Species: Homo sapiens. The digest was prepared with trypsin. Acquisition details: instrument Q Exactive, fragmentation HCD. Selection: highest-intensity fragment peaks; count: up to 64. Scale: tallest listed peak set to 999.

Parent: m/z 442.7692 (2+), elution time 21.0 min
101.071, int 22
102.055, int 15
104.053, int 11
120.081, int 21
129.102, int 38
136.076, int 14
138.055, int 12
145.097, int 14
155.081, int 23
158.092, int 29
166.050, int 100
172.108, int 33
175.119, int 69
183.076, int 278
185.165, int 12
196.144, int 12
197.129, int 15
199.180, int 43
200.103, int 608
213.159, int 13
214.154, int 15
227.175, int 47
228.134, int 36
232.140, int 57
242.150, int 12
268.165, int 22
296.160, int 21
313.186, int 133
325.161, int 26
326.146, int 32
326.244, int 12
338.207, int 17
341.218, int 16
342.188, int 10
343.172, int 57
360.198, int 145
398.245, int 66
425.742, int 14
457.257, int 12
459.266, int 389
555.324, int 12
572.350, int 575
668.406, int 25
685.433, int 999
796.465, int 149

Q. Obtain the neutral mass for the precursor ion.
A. The m/z less the proton mass (1.00728), all multiplied by 2, is 883.524 Da.

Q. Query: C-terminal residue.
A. Arginine, written R.

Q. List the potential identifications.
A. AQLLVQGR
Probability correct: 0.99
Competing matches: -

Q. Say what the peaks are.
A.
685.433 → y6
200.103 → b2
572.350 → y5
459.266 → y4
183.076 → b2-NH3
796.465 → y7-NH3
360.198 → y3
313.186 → b3
175.119 → y1
343.172 → y3-NH3
232.140 → y2
227.175 → internal LL
199.180 → internal LL-CO
228.134 → internal VQ
172.108 → a2
158.092 → y1-NH3
668.406 → y6-NH3
101.071 → Imm-Q
296.160 → b3-NH3
341.218 → internal LVQ
214.154 → internal QL-CO
213.159 → internal LV
326.244 → internal LLV
555.324 → y5-NH3
185.165 → internal LV-CO
242.150 → internal QL
342.188 → y3-H2O

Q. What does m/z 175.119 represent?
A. The peak at m/z 175.119 comes from y1, that is, the last residue (R), charge 1+.

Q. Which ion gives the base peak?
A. m/z 685.433, ion y6, the last 6 residues (LLVQGR), charge 1+.

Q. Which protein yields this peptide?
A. Obscurin (OBSCN, Q5VST9), residues 2996 to 3003.

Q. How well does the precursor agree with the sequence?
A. Theory gives m/z 442.7693; the error is then -0.1 ppm.